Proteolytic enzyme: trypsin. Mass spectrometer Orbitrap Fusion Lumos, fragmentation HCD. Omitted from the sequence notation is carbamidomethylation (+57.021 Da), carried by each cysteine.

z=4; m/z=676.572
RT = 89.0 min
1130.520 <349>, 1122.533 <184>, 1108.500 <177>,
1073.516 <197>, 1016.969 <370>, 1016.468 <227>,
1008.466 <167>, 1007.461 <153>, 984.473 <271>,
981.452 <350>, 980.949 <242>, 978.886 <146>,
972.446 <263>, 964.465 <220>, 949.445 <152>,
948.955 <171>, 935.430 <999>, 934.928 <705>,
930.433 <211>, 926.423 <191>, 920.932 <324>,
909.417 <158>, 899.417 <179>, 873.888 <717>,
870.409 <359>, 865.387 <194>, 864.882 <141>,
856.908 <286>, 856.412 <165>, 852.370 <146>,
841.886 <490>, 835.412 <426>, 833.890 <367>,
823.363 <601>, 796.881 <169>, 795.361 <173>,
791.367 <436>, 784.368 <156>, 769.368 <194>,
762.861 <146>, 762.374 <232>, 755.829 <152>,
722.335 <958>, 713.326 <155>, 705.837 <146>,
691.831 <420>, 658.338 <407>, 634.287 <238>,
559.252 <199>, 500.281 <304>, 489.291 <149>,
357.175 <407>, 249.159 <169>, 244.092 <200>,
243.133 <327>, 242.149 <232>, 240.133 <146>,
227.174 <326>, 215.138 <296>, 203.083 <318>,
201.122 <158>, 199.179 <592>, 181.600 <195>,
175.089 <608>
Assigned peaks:
m/z 175.089: a2
m/z 203.083: b2
m/z 357.175: int(LQD)
m/z 559.252: b5
m/z 658.338: y6-CH4SO
m/z 722.335: y6
m/z 791.367: y15-CH4SO²⁺
m/z 823.363: y15²⁺
m/z 835.412: y7
m/z 841.886: y16-CH4SO²⁺
m/z 864.882: y16-H2O²⁺
m/z 865.387: y16-NH3²⁺
m/z 873.888: y16²⁺
m/z 930.433: y17²⁺
m/z 948.955: y18-CH4SO²⁺
m/z 964.465: y8
m/z 972.446: y18-NH3²⁺
m/z 980.949: y18²⁺
m/z 981.452: y18²⁺ isotope
m/z 984.473: y19-CH4SO²⁺
m/z 1007.461: y19-H2O²⁺
m/z 1016.468: y19²⁺
m/z 1016.969: y19²⁺ isotope
m/z 1130.520: y21²⁺
Proposed peptides:
* AMLQDIATLTGGTVISEEIGM[Oxidation]ELEK and a calcium ion in place of two protons (+37.947 Da), position not fixed by the fragments (40%)
* none of these (60%)
Neutral mass: 2702.259 Da